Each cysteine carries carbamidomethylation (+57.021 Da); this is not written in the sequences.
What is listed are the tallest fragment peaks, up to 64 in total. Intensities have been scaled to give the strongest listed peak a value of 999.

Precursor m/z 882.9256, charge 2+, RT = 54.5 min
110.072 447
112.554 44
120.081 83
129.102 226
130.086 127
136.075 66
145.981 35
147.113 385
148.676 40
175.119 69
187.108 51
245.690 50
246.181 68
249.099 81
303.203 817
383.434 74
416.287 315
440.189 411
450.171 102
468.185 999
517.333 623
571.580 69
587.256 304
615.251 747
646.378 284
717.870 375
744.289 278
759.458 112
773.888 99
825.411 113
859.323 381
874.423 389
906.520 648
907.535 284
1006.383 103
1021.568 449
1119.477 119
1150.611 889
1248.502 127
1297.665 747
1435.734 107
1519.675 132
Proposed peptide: DSQHFEN[Deamidated]FLETIGVK (0.99)
PTMs: deamidation on N7 | Error: +0.0 ppm | Explained intensity: 91% | Cleavages seen: 13 of 14 | From protein: Cerebral cavernous malformations 2 protein (CCM2, Q9BSQ5) | Precursor neutral mass: 1763.837 Da
Peak assignments: 110.072 immonium H | 120.081 immonium F | 129.102 y1-H2O | 130.086 y1-NH3 | 147.113 y1 | 246.181 y2 | 303.203 y3 | 416.287 y4 | 440.189 a4 | 450.171 b4-H2O | 468.185 b4 | 517.333 y5 | 587.256 a5 | 615.251 b5 | 646.378 y6 | 717.870 y12++ | 744.289 b6 | 759.458 y7 | 825.411 y14++ | 859.323 b7 | 874.423 precursor-NH3++ | 906.520 y8 | 1006.383 b8 | 1021.568 y9 | 1119.477 b9 | 1150.611 y10 | 1248.502 b10 | 1297.665 y11 | 1519.675 b13

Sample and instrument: Sampled organism(s): Homo sapiens. Cleaved with trypsin. Precursor fragmentation: HCD.